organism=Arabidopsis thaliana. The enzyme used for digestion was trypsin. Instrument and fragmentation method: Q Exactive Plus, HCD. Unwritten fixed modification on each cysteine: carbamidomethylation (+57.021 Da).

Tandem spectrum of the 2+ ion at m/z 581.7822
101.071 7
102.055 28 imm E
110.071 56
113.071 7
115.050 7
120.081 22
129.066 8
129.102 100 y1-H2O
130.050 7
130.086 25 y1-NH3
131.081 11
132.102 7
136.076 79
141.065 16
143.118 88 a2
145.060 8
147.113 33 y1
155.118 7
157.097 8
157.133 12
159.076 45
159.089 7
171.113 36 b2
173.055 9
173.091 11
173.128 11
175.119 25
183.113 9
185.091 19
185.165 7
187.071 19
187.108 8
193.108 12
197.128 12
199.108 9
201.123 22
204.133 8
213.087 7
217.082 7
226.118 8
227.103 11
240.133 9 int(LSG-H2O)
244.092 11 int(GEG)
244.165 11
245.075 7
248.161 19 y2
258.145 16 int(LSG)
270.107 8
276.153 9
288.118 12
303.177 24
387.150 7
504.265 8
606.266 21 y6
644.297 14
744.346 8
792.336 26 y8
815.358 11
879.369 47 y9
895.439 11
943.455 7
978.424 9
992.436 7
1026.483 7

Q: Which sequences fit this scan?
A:
* GILSGEGGDETK (99%)